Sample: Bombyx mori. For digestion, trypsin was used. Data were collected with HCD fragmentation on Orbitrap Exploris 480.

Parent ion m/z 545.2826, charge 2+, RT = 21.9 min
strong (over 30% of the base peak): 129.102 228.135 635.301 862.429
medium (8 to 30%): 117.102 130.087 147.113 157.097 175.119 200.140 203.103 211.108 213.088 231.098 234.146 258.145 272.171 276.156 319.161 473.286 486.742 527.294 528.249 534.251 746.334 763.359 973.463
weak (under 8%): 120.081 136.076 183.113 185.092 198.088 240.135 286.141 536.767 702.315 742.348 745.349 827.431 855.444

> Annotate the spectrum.
y1-H2O 129.102
y1-NH3 130.087
y1 147.113
a2 200.140
b2-NH3 211.108
b2 228.135
y3 319.161
y9-H2O^2+ 486.742
y5 534.251
prec-NH3^2+ 536.767
y6 635.301
y7-H2O 745.349
y7-NH3 746.334
y7 763.359
y8 862.429
y9-NH3 973.463

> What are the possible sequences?
VQVQTSQGDK, probability 99%

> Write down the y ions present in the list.
y1, y3, y5, y6, y7 and y8.

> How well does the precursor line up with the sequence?
Error +4.1 ppm vs. calculated m/z 545.2804.

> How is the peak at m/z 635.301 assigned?
m/z 635.301 corresponds to y6, i.e. the last 6 residues (TSQGDK), charge 1+.

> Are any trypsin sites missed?
Zero.